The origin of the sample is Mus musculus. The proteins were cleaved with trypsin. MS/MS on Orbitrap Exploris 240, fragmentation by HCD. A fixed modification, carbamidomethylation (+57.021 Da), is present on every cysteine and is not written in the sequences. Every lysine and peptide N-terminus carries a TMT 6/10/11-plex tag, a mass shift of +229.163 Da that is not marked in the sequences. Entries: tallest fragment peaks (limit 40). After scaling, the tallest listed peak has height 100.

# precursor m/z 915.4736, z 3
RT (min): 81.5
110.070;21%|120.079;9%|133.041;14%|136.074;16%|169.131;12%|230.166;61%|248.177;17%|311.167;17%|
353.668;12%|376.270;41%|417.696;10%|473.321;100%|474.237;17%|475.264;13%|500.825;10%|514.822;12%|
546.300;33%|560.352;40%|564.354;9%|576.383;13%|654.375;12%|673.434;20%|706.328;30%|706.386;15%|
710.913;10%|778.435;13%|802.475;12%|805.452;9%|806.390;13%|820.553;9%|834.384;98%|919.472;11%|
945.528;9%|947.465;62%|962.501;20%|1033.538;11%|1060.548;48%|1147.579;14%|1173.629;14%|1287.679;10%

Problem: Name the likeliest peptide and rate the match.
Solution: SASACQILINNPVNACELSPK, probability 0.99

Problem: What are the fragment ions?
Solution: imm C(cam) at 133.041, intact tag at 230.166, int(NPV) at 311.167, y1+ at 376.270, y2+ at 473.321, b3+ at 475.264, b4+ at 546.300, y3+ at 560.352, y4+ at 673.434, b5+ at 706.328, y5+ at 802.475, a6+ at 806.390, b6+ at 834.384, a7+ at 919.472, b7+ at 947.465, y6+ at 962.501, y7+ at 1033.538, b8+ at 1060.548, y8+ at 1147.579, b9+ at 1173.629, b10+ at 1287.679

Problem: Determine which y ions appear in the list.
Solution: y1, y2, y3, y4, y5, y6, y7 and y8.

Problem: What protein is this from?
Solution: Centriolar coiled-coil protein of 110 kDa (Ccp110, Q7TSH4), residues 380 to 400.

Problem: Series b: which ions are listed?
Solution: b3, b4, b5, b6, b7, b8, b9 and b10.

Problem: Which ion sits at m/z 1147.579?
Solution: The peak at m/z 1147.579 is y8+: the last 8 residues (NACELSPK), charge 1+.